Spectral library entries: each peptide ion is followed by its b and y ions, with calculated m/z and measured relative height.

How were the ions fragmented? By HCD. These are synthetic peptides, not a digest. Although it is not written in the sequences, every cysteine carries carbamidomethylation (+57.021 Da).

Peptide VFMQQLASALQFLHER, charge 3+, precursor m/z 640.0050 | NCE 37
175.12 ... 45 y1
221.11 ... 5 y3 2+
247.14 ... 100 b2
277.66 ... 4 y4 2+
304.16 ... 25 y2
351.19 ... 5 y5 2+
378.18 ... 5 b3
415.22 ... 4 y6 2+
441.22 ... 65 y3
471.76 ... 8 y7 2+
506.24 ... 4 b4
507.28 ... 6 y8 2+
550.80 ... 16 y9 2+
554.30 ... 53 y4
586.31 ... 15 y10 2+
634.30 ... 6 b5
642.86 ... 10 y11 2+
701.37 ... 92 y5
706.89 ... 4 y12 2+
747.39 ... 2 b6
818.42 ... 3 b7
829.43 ... 87 y6
942.52 ... 62 y7
1013.55 ... 39 y8
1100.58 ... 95 y9
1171.62 ... 92 y10
1284.71 ... 35 y11
1412.76 ... 17 y12

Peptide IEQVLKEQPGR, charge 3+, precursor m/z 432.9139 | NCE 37
165.10 ... 3 y3 2+
175.12 ... 20 y1
232.14 ... 7 y2
243.13 ... 18 b2
329.19 ... 70 y3
357.70 ... 24 y6 2+
371.19 ... 6 b3
414.24 ... 10 y7 2+
457.25 ... 47 y4
463.77 ... 4 y8 2+
586.29 ... 100 y5
592.33 ... 3 y10 2+
714.39 ... 77 y6
827.47 ... 75 y7
926.54 ... 22 y8

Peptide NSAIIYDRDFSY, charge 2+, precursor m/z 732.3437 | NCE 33
182.08 ... 13 y1
202.08 ... 75 b2
269.11 ... 10 y2
273.12 ... 79 b3
386.20 ... 22 b4
499.29 ... 2 b5
687.31 ... 18 y5
802.34 ... 22 y6
933.48 ... 1 b8
965.40 ... 78 y7
1048.51 ... 8 b9
1078.48 ... 100 y8
1191.57 ... 36 y9
1195.57 ... 3 b10
1262.61 ... 14 y10
1282.61 ... 2 b11

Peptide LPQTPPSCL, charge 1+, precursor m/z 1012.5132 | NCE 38
211.14 ... 5 b2
292.13 ... 20 y2
339.20 ... 3 b3
379.16 ... 7 y3
440.25 ... 4 b4
476.22 ... 34 y4
573.27 ... 100 y5
674.32 ... 2 y6

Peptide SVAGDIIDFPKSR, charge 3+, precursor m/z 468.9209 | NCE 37
175.12 ... 13 y1
187.11 ... 34 b2
244.15 ... 3 y4 2+
258.14 ... 6 b3
262.15 ... 6 y2
317.69 ... 8 y5 2+
375.20 ... 4 y6 2+
390.25 ... 4 y3
431.74 ... 10 y7 2+
487.30 ... 49 y4
545.80 ... 2 y9 2+
574.31 ... 4 y10 2+
609.83 ... 1 y11 2+
634.37 ... 100 y5
749.39 ... 77 y6
862.48 ... 49 y7
975.56 ... 5 y8
1090.59 ... 2 y9

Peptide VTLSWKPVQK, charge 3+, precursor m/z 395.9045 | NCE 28
138.09 ... 4 y2 2+
147.11 ... 56 y1
201.12 ... 38 b2
236.15 ... 6 y4 2+
275.17 ... 15 y2
300.20 ... 2 y5 2+
374.24 ... 5 y3
393.24 ... 54 y6 2+
436.75 ... 77 y7 2+
471.29 ... 100 y4
493.30 ... 57 y8 2+
520.30 ... 4 b9 2+
543.82 ... 92 y9 2+
599.39 ... 49 y5
785.47 ... 35 y6
812.47 ... 8 b7
872.50 ... 59 y7

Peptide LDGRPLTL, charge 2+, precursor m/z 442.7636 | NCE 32
132.10 ... 18 y1
229.12 ... 9 b2
233.15 ... 14 y2
270.15 ... 1 b5 2+
326.69 ... 1 b6 2+
377.22 ... 1 b7 2+
442.24 ... 11 b4
539.29 ... 5 b5
599.39 ... 1 y5
652.38 ... 17 b6
656.41 ... 70 y6
753.43 ... 16 b7
771.44 ... 100 y7

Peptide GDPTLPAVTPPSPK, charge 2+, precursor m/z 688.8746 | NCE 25
371.16 ... 5 b4
447.26 ... 7 y9 2+
484.24 ... 39 b5
503.80 ... 3 y10 2+
525.30 ... 11 y5
602.85 ... 20 y12 2+
626.35 ... 5 y6
725.42 ... 2 y7
751.40 ... 2 b8
796.46 ... 2 y8
852.45 ... 2 b9
893.51 ... 100 y9
1006.59 ... 4 y10
1107.64 ... 1 y11

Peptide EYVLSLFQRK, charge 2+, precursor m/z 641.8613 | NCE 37
147.11 ... 2 y1
293.11 ... 100 b2
303.21 ... 7 y2
346.22 ... 3 y5 2+
389.73 ... 10 y6 2+
392.18 ... 18 b3
431.27 ... 11 y3
446.27 ... 10 y7 2+
495.81 ... 4 y8 2+
577.34 ... 1 y9 2+
578.34 ... 32 y4
691.42 ... 25 y5
778.46 ... 91 y6
891.54 ... 68 y7
990.61 ... 26 y8